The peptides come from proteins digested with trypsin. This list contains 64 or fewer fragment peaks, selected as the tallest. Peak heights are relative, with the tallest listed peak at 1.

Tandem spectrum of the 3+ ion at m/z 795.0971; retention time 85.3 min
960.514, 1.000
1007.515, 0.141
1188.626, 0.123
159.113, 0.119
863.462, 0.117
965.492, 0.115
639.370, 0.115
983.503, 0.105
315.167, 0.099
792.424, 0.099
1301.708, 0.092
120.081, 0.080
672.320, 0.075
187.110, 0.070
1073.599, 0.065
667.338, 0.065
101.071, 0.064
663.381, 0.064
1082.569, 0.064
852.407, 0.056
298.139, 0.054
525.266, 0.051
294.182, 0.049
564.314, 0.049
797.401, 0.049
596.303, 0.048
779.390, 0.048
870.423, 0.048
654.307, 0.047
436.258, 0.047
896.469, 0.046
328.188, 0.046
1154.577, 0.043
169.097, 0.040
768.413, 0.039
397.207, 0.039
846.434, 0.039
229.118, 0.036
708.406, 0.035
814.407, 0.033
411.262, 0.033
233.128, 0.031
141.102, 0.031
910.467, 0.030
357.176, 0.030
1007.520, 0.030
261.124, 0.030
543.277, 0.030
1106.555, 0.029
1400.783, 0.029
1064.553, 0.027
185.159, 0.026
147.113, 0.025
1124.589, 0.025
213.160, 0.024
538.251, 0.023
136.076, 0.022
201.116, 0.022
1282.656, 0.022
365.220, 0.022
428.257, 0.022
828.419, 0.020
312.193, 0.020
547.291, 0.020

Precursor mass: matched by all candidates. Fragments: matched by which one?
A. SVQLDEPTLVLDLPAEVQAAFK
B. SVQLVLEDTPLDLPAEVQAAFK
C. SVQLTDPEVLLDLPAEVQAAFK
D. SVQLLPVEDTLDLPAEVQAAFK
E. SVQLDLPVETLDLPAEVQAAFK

Answer A: SVQLDEPTLVLDLPAEVQAAFK. b and y ions with a match: 20 for A, 16 for B, 17 for C, 16 for D and 17 for E.

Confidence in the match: very high
Annotation:
| m/z | ion |
|---|---|
| 960.514 | y9 |
| 1188.626 | y11 |
| 159.113 | a2 |
| 863.462 | y8 |
| 965.492 | b9-H2O |
| 639.370 | internal-PTLVLD |
| 983.503 | b9 |
| 315.167 | b3 |
| 792.424 | y7 |
| 1301.708 | y12 |
| 120.081 | imm. F |
| 672.320 | b6 |
| 187.110 | b2 |
| 1073.599 | y10 |
| 101.071 | imm. Q |
| 663.381 | y6 |
| 1082.569 | b10 |
| 852.407 | b8-H2O |
| 298.139 | b3-NH3 |
| 525.266 | b5-H2O |
| 294.182 | y2 |
| 564.314 | y5 |
| 596.303 | internal-PAEVQA |
| 870.423 | b8 |
| 654.307 | b6-H2O |
| 436.258 | y4 |
| 328.188 | internal-VLD |
| 169.097 | b2-H2O |
| 397.207 | internal-DLPA |
| 846.434 | y8-NH3 |
| 229.118 | internal-LD |
| 411.262 | internal-PTLV |
| 357.176 | internal-QLD |
| 543.277 | b5 |
| 1400.783 | y13 |
| 1064.553 | b10-H2O |
| 147.113 | y1 |
| 213.160 | internal-LV |
| 365.220 | y3 |
| 312.193 | internal-PTL |
| 547.291 | y5-NH3 |